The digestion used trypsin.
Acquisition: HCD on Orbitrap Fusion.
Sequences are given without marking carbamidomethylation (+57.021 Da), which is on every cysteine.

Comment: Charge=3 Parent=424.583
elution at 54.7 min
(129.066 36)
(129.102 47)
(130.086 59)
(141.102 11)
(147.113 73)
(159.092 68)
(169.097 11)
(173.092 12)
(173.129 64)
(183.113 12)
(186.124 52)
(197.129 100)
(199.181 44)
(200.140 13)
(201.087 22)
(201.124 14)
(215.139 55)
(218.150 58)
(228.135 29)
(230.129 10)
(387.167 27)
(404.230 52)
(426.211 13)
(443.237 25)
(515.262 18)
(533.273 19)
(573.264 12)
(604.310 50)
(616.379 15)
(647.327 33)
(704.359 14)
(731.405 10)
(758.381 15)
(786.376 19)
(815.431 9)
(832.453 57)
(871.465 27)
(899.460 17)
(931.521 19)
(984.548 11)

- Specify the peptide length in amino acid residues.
  11 residues long.

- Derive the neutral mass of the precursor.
  Evaluating 3 × (m/z − 1.00728) gives 1270.727 Da.

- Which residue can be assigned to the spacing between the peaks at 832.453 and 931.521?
  Here the gap is 99.068, a match for valine (V) with its residue mass of 99.068.

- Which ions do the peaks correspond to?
  y1 +K (147.113), y5 (616.379), y6 +D (731.405), y7 +T (832.453), y8 +V (931.521), y1-18 (129.102), y1-17 (130.086), y7-17 (815.431), a2 (199.181)

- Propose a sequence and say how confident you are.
  ILNVTDREAIK (90%); alternatively ILNVTDREIAK (5%)
The order of two neighbouring residues is in doubt.

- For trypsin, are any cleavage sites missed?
  1: after R7.

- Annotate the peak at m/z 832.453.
  m/z 832.453 represents y7, namely the last 7 residues (TDREAIK), charge 1+.

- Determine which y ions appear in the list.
  y1, y5, y6, y7 and y8.